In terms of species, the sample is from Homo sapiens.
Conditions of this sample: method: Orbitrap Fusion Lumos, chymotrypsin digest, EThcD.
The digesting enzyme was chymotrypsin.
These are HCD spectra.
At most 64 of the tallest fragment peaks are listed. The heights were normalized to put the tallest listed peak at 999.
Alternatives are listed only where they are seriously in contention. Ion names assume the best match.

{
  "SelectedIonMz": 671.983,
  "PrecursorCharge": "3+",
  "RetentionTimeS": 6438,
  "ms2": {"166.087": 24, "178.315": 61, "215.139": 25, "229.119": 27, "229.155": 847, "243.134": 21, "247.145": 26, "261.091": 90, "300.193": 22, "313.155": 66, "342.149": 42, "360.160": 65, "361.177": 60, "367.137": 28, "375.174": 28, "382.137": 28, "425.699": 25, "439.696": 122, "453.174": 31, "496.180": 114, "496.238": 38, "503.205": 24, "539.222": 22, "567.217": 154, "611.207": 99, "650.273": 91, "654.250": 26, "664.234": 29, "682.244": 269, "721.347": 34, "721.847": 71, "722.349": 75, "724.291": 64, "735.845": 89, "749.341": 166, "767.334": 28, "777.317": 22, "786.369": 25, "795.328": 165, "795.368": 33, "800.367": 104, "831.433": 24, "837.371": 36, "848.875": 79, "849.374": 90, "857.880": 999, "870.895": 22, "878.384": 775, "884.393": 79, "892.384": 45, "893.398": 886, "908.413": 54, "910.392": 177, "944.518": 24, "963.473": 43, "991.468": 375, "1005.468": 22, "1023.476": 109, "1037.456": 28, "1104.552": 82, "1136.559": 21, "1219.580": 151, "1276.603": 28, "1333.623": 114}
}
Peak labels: 857.880 -> b(15) 2+; 893.398 -> b(16) 2+; 229.155 -> y(2); 878.384 -> b(7); 991.468 -> b(8); 910.392 -> y(9); 749.341 -> b(6); 1219.580 -> b(10); 439.696 -> b(7) 2+; 1333.623 -> b(12); 1023.476 -> y(10); 800.367 -> b(14) 2+; 650.273 -> b(5); 849.374 -> b(15)-NH3 2+; 735.845 -> b(13) 2+; 1104.552 -> b(9); 884.393 -> b(16)-H2O 2+; 848.875 -> b(15)-H2O 2+; 892.384 -> y(9)-H2O; 963.473 -> a(8); 496.238 -> b(8) 2+; 721.347 -> a(6); 795.368 -> y(8); 453.174 -> int. HEDA; 382.137 -> int. HED; 367.137 -> int. DGGH; 1276.603 -> b(11); 375.174 -> b(6) 2+; 229.119 -> int. VE; 247.145 -> int. FV; 215.139 -> int. EI-CO; 503.205 -> b(4); 300.193 -> y(3); 1005.468 -> y(10)-H2O; 1136.559 -> y(11); 243.134 -> int. EI
Putative peptide: C[+57.0215]ARDFVEILDGGHEDAPL 99%
Modifications: carbamidomethylation on C1 | Molecular formula: C86H132N24O30S | Calculated mass: 2012.9262 Da | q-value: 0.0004 | Protein's organism: Homo sapiens | Stretches of unproven order: C1-D4, P17-L18